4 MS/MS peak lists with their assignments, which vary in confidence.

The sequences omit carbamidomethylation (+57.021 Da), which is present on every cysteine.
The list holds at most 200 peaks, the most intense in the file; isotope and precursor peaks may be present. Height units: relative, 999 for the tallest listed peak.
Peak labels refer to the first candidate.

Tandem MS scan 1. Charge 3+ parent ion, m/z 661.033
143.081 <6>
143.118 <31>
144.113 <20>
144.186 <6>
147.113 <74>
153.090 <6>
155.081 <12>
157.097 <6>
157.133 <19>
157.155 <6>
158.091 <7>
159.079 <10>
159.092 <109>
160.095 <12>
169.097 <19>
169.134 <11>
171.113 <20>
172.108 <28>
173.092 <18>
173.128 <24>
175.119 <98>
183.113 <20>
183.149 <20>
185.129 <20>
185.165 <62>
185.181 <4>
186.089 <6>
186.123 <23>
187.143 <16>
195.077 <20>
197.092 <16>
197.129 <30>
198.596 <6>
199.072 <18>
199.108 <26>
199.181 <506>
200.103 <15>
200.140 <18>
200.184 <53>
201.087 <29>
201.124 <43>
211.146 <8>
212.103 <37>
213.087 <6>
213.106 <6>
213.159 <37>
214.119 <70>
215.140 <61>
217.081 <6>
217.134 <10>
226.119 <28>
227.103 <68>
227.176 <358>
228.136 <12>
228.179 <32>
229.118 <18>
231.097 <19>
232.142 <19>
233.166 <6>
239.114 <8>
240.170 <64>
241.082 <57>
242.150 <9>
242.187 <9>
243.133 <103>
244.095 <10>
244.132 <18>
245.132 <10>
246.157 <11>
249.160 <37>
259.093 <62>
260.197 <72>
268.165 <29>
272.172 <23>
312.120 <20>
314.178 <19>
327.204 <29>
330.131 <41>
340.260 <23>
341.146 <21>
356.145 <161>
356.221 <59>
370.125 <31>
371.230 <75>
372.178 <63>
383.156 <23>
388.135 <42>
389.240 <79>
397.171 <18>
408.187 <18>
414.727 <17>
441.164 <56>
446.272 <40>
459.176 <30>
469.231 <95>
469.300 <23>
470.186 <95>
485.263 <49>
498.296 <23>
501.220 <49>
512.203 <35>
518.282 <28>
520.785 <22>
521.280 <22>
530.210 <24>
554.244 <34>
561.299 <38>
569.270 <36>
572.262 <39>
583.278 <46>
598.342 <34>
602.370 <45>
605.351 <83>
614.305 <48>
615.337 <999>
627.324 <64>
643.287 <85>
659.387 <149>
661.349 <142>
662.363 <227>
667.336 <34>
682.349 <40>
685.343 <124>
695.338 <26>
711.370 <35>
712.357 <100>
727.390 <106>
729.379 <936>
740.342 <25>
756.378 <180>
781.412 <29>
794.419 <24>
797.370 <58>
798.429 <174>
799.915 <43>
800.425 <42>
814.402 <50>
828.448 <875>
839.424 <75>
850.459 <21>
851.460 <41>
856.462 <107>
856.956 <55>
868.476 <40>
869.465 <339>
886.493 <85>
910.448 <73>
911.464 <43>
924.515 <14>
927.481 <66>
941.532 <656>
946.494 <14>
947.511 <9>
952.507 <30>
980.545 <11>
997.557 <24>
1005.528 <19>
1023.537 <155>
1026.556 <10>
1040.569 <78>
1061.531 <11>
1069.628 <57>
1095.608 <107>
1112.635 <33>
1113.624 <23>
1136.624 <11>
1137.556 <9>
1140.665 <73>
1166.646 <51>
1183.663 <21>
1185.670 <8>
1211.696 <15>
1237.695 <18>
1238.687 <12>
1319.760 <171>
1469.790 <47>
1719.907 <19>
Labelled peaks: y(1) +K (147.113), y(2) +L (260.197), y(3) +E (389.240), y(4) +E (518.282), y(5) +P (615.337), y(6) +N (729.379), y(7) +V (828.448), y(7) 2+ (414.727), y(8) +L (941.532), y(9) +K[Carbamyl] (1112.635), y(10) +A (1183.663), b(2) +LL (227.176), b(3) +I (340.260), b(4) +E (469.300), b(5) +E (598.342), b(6) +E (727.390), b(7) +A (798.429), b(8) +A (869.465), b(9) +K[Carbamyl] (1040.569), b(9) 2+ (520.785), y(2)-H2O (242.187), y(3)-H2O (371.230), y(6)-H2O (711.370), y(6)-NH3 (712.357), y(8)-NH3 (924.515), y(9)-NH3 (1095.608), y(10)-NH3 (1166.646), y(11)-NH3 (1237.695), b(8)-H2O (851.460), b(9)-NH3 (1023.537), b(10)-NH3 (1136.624), a(2) (199.181), int(AA) (143.081), int(EA-CO) (173.092), int(LV-CO) (185.165), int(VN-CO) (186.123), int(PE-CO) (199.108), int(EA) (201.087), int(NP) (212.103), int(LV) (213.159), int(VN) (214.119), int(IE-CO) (215.140), int(PE) (227.103), int(EE-CO) (231.097), int(EE-H2O) (241.082), int(IE) (243.133), int(EE) (259.093), int(EEA-H2O) (312.120), int(LVN) (327.204), int(EEA) (330.131), int(NPE) (341.146), int(PEE) (356.145), int(LIE) (356.221), int(EEE-H2O) (370.125), int(IEE) (372.178), int(EEE) (388.135), int(EEEA) (459.176), int(PEEL) (469.231), int(NPEE) (470.186), int(LIEE) (485.263), int(IEEE) (501.220), a(2) 13C (200.184), int(NP) 13C (213.106), b(2) 13C (228.179)
Matches:
#1 LLIEEEAAK[Carbamyl]LVNPEELK	90%
Backbone bonds with an ion: 15 of 16

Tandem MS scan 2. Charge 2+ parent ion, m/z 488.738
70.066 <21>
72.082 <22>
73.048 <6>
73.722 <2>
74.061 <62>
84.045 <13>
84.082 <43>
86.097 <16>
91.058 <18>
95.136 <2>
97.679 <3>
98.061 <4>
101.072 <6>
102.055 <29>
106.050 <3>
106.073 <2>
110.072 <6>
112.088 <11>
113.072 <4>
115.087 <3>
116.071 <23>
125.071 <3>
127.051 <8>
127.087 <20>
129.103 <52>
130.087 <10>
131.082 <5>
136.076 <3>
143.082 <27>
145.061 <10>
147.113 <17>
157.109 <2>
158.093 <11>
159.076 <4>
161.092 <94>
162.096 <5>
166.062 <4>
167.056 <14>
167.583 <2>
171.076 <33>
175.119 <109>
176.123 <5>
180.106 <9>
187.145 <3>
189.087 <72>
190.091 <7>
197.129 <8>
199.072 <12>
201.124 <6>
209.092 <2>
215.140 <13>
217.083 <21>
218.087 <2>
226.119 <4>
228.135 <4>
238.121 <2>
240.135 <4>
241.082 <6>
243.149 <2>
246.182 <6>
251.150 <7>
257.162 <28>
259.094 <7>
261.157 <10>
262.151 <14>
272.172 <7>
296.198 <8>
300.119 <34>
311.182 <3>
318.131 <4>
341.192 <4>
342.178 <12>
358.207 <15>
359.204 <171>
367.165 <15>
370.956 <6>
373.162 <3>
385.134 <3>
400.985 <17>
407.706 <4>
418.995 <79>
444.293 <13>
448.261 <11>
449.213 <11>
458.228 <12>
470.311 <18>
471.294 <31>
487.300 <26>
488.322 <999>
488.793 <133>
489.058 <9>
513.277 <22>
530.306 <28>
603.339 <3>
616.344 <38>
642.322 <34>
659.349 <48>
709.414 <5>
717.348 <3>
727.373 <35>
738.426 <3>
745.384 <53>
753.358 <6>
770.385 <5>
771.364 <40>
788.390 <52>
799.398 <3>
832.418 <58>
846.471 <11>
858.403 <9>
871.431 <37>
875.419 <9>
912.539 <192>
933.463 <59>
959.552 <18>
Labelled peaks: y(1) +R (175.119), y(2) +S (262.151), y(3) +P (359.204), y(4) +K[Carbamyl] (530.306), y(5) +E (659.349), y(6) +E (788.390), y(7) +S (875.419), b(2) +TS (189.087), b(3) +E (318.131), y(1)-H2O (157.109), y(1)-NH3 (158.093), y(3)-H2O (341.192), y(3)-NH3 (342.178), y(4)-NH3 (513.277), y(5)-NH3 (642.322), y(6)-H2O (770.385), y(6)-NH3 (771.364), y(7)-NH3 (858.403), b(2)-H2O (171.076), b(3)-H2O (300.119), a(1) (74.061), a(2) (161.092), int(SE-H2O) (199.072), int(SE) (217.083), int(EE-H2O) (241.082), int(EE) (259.094), Imm-P (70.066), Imm-E-H2O (84.045), Imm-E (102.055), Imm-R-NH3 (112.088), a(2) 13C (162.096), y(1) 13C (176.123), b(2) 13C (190.091), int(SE) 13C (218.087)
Matches:
#1 TSEEK[Carbamyl]PSR	90%
Backbone bonds with an ion: 7 of 7

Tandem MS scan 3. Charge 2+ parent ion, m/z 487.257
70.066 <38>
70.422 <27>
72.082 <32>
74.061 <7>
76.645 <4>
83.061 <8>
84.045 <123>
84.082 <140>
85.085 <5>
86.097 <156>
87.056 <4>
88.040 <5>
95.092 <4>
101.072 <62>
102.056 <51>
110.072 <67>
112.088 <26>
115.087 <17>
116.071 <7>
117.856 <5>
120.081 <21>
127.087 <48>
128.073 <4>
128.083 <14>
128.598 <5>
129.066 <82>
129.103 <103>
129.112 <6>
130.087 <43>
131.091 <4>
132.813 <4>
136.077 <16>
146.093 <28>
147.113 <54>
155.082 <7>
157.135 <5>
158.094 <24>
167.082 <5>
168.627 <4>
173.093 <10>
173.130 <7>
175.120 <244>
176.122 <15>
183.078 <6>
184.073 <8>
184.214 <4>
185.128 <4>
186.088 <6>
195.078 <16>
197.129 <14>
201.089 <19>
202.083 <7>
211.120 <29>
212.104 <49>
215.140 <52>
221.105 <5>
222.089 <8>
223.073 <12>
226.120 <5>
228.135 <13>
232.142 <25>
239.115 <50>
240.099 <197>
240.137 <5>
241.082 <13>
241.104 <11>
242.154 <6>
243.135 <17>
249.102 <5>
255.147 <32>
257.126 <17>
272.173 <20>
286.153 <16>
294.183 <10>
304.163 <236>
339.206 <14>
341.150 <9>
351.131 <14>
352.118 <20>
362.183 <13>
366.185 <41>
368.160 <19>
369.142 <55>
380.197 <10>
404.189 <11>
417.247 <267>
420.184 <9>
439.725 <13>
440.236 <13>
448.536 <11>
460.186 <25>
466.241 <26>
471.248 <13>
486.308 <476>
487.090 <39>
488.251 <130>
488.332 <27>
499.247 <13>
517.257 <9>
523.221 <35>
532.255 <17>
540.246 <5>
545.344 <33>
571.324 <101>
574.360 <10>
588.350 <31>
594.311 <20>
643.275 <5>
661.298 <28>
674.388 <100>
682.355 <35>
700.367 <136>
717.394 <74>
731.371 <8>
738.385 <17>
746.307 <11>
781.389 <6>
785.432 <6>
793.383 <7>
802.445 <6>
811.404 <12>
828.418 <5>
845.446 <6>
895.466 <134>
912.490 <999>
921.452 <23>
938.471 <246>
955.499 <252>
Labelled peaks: y(1) +R (175.120), y(2) +E (304.163), y(3) +I (417.247), y(4) +K[Carbamyl] (588.350), y(5) +E (717.394), y(6) +Q (845.446), b(2) +QQ (257.126), y(1)-NH3 (158.094), y(2)-H2O (286.153), y(4)-NH3 (571.324), y(5)-NH3 (700.367), y(6)-NH3 (828.418), b(2)-H2O (239.115), b(2)-NH3 (240.099), b(3)-H2O (368.160), b(3)-NH3 (369.142), b(4)-NH3 (540.246), b(6)-H2O (781.389), a(1) (101.072), Imm-E-H2O (84.045), Imm-L/I (86.097), Imm-E (102.056), Imm-R-NH3 (112.088), Imm-R (129.112), y(1) 13C (176.122), b(2)-NH3 13C (241.104)
Matches:
#1 QQEK[Carbamyl]IER	90%
Backbone bonds with an ion: 6 of 6

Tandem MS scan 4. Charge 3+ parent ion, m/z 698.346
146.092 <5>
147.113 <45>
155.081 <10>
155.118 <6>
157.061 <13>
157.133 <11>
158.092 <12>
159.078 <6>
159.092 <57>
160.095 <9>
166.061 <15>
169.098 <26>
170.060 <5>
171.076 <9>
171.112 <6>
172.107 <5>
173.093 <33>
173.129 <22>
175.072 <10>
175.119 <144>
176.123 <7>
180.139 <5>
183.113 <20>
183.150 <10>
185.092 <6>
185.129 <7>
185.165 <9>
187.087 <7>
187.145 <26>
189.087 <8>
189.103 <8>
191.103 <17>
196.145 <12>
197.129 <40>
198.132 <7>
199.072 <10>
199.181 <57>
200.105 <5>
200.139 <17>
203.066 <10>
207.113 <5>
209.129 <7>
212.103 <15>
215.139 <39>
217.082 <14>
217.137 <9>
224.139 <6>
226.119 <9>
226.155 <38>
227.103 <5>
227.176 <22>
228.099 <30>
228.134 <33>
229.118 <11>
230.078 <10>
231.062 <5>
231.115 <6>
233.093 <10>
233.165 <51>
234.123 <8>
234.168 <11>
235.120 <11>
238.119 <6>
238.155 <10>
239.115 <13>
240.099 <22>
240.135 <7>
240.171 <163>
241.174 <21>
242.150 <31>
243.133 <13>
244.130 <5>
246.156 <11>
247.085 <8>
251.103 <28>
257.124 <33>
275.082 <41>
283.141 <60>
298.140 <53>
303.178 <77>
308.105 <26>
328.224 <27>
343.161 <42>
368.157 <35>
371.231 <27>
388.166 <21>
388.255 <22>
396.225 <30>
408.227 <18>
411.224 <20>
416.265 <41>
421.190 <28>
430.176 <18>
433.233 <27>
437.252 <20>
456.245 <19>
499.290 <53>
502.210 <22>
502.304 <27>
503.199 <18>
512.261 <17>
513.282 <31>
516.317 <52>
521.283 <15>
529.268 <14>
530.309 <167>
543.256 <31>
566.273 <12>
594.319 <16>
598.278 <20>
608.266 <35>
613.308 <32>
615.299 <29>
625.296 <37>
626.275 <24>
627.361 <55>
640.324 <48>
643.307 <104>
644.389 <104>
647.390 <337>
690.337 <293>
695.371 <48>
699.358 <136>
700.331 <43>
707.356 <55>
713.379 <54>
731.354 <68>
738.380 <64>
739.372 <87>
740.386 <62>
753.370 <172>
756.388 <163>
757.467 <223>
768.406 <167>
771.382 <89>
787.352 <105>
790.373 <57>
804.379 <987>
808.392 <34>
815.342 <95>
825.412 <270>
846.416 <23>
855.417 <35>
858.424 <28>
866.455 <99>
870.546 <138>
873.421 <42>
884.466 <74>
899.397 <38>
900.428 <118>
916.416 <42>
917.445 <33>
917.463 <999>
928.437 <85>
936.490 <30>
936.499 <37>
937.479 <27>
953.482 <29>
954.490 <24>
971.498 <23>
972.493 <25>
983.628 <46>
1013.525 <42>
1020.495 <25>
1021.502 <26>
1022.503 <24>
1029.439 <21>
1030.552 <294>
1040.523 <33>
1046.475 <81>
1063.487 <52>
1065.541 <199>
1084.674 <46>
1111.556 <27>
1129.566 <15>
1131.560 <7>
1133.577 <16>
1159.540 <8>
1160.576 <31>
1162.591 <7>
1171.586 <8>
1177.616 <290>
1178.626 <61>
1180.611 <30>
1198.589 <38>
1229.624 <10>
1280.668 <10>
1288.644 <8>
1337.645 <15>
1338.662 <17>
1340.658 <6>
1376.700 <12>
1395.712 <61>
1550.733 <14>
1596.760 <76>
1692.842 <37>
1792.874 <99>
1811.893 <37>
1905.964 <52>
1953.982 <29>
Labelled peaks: y(1) +R (175.119), y(2) +Q (303.178), y(3) +L (416.265), y(4) +N (530.309), y(5) +C (690.337), y(6) +N (804.379), y(7) +I (917.463), y(8) +I (1030.552), y(9) +F (1177.616), y(10) +C (1337.645), y(14) (1792.874), b(4) (529.268), b(5) +N (643.307), b(6) +L (756.388), b(7) +C (916.416), b(8) +F (1063.487), y(1)-NH3 (158.092), y(4)-NH3 (513.282), y(6)-NH3 (787.352), y(7)-NH3 (900.428), y(8)-NH3 (1013.525), b(2)-H2O (283.141), b(3)-H2O (396.225), b(5)-H2O (625.296), b(5)-NH3 (626.275), b(6)-H2O (738.380), b(6)-NH3 (739.372), b(7)-NH3 (899.397), b(9)-NH3 (1159.540), int(II-CO) (199.181), int(NL-CO) (200.139), int(II) (227.176), int(NL) (228.134), int(LD) (229.118), int(DN) (230.078), int(LQ) (242.150), int(NC-CO) (247.085), int(NC) (275.082), int(CF) (308.105), int(LDN) (343.161), int(NLC) (388.166), int(LCF) (421.190), int(LDNL) (456.245), int(INCN) (502.210), y(1) 13C (176.123), y(9) 13C (1178.626)
Matches:
#1 EK[Carbamyl]LDNLCFIINCNLQR	75%
#2 [Carbamyl]-EKLDNLCFIINCNLQR	15%
The doubt is over which residue is modified.

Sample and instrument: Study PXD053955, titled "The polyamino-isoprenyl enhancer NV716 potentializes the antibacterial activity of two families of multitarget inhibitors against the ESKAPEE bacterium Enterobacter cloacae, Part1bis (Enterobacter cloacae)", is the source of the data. Sample species: Enterobacter cloacae. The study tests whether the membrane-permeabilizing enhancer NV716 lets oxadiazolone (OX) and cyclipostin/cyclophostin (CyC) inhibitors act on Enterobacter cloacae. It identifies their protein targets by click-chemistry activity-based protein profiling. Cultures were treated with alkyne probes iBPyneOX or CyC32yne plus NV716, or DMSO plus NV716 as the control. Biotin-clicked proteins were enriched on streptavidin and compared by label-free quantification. The protein sample was treated with trypsin for digestion. The measurements were made on Q Exactive Plus. Fragments with a clear isotope pattern were recalculated as singly charged ions.